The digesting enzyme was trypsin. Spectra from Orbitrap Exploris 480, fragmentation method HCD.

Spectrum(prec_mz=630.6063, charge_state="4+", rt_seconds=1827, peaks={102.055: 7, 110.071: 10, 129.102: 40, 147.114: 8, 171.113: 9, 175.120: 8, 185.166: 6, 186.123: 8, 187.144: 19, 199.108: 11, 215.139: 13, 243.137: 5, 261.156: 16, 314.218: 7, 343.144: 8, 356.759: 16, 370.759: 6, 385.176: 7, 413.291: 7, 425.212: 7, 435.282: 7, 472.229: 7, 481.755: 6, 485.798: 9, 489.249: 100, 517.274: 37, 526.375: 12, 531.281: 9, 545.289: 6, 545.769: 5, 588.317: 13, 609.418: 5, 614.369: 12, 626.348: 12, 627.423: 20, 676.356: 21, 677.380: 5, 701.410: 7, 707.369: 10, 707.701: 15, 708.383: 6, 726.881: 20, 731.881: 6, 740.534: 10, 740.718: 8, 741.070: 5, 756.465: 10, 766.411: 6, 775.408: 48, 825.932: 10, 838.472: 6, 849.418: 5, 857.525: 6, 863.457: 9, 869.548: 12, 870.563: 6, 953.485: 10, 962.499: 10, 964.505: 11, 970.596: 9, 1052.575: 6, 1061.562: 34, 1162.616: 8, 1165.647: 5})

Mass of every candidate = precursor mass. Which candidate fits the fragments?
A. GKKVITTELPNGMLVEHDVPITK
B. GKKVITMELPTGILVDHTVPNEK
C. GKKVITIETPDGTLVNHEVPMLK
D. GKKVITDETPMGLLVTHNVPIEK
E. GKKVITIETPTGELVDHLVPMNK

Answer E: GKKVITIETPTGELVDHLVPMNK.

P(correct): 99%
Labelled peaks:
102.055	Imm-E
110.071	Imm-H
129.102	y1-H2O
147.114	y1
171.113	int TP-CO
186.123	b2
187.144	int IT-CO
199.108	int TP
215.139	int IT
261.156	y2
314.218	b3
343.144	int PMN
370.759	b7 2+
385.176	int PTGE
413.291	b4
435.282	b8 2+
472.229	y4-NH3
485.798	b9 2+
489.249	y4
517.274	y14 3+
526.375	b5
588.317	y5
609.418	b6-H2O
626.348	prec-NH3 4+
627.423	b6
676.356	y12 2+
701.410	y6
726.881	y13 2+
766.411	y14-H2O 2+
775.408	y14 2+
825.932	y15 2+
838.472	y7
869.548	b8
953.485	y8
970.596	b9
1052.575	y9
1165.647	y10